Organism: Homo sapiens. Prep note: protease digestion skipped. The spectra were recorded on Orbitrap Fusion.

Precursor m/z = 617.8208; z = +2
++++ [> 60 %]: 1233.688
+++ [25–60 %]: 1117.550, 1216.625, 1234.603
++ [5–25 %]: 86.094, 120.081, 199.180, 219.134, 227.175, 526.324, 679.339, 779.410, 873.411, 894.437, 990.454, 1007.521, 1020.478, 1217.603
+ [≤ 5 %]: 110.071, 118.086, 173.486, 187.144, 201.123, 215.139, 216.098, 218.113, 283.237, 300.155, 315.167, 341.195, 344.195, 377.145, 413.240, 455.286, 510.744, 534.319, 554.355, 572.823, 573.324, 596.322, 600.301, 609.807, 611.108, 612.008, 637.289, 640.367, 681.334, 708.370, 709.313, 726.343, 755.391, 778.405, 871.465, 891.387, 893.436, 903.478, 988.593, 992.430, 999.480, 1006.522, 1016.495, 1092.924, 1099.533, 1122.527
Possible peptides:
  LLADINDFNTV - secure
Modified residues: none
Chemical formula: C55H87N13O19
Mass error: +2.4 ppm
Explained intensity: 28%
Cleavages seen: 7 of 10
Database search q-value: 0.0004
Protein: 2-iminobutanoate/2-iminopropanoate deaminase (RIDA, P52758)
Residues: 82-92
Order taken from the database: A3-D4, F8-N9
Matched peaks: 118.086 [y1+], 219.134 [y2+], 709.313 [y6+], 227.175 [b2+], 413.240 [b4+], 526.324 [b5+], 640.367 [b6+], 755.391 [b7+], 1016.495 [b9+], 1117.550 [b10+], 201.123 [y2-H2O+], 315.167 [y3-H2O+], 990.454 [y9-H2O+], 999.480 [b9-NH3+], 1099.533 [b10-H2O+], 199.180 [a2+], 300.155 [int. LAD], 377.145 [int. NDF], 86.094 [Imm-L/I], 120.081 [Imm-F]